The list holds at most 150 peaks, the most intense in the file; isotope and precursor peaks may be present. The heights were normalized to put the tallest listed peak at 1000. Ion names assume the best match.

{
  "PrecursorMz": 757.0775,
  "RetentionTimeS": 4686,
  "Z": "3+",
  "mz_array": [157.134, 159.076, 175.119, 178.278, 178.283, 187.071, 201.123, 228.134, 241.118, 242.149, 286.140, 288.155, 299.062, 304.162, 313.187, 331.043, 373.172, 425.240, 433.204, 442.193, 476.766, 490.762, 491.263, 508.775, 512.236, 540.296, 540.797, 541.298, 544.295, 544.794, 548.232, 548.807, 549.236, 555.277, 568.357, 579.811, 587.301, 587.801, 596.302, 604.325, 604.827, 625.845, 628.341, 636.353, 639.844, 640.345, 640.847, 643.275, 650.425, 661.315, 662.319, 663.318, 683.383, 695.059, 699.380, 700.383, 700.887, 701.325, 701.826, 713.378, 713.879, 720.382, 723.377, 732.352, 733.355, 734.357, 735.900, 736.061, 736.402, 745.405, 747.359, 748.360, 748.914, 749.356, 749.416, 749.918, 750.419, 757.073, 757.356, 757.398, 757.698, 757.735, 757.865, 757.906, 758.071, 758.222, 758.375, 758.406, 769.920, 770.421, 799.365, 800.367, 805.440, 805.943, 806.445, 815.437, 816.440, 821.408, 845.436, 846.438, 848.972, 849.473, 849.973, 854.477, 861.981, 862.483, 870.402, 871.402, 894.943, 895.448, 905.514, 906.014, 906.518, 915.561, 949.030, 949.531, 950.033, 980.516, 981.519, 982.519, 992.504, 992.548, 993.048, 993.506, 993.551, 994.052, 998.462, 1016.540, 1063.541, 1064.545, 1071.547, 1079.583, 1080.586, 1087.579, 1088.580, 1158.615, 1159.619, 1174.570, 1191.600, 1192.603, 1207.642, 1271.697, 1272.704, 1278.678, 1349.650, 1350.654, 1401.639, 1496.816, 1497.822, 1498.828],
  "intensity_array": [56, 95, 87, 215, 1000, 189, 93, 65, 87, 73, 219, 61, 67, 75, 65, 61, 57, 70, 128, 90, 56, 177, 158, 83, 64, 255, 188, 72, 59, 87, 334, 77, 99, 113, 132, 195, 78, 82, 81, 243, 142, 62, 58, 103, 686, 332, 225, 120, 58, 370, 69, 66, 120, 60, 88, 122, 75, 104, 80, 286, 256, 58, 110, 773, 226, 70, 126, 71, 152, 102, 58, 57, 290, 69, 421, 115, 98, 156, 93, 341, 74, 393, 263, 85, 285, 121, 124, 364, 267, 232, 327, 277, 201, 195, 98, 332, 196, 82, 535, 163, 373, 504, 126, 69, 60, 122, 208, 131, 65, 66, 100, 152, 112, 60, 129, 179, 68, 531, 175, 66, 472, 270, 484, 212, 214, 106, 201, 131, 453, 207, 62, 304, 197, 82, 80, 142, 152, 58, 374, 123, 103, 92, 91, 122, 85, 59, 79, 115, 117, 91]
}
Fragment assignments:
159.08,a_2+
175.12,y_1+
187.07,b_2+
286.14,b_3+
373.17,b_4+
442.19,b_5-H2O+
555.28,b_6-H2O+
695.06,y_19+++
700.38,y_12++
700.89,y_12++ iso1
723.38,y_6+
748.91,y_13++
749.42,y_13++ iso1
749.92,y_13++ iso2
750.42,y_13++ iso3
757.07,precursor+++
848.97,y_15++
849.47,y_15++ iso1
849.97,y_15++ iso2
905.51,y_16++
906.01,y_16++ iso1
906.52,y_16++ iso2
949.03,y_17++
949.53,y_17++ iso1
950.03,y_17++ iso2
992.55,y_18++
993.05,y_18++ iso1
993.55,y_18++ iso2
994.05,y_18++ iso3
1496.82,y_13+
1497.82,y_13+ iso1
1498.83,y_13+ iso2
Peptide call: DAVSSISLPVVEVHLSNLYAR (good, 90%)
Chemical formula: C101H165N27O32 | Calculated monoisotopic mass: 2268.2114 Da | Precursor error: -0.3 ppm | Intensity explained: 21%

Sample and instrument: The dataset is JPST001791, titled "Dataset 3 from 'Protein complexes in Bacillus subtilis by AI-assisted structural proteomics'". The sample analysed here came from Bacillus subtilis subsp. subtilis str. 168. Experimental condition: strain: 168; material: cells, soluble proteome; treatment: in-cell crosslinking with DSSO; extract: crosslinked peptides enriched by cation exchange and size exclusion chromatography. Digestion was done with trypsin. The peptides were measured on Orbitrap Fusion Lumos.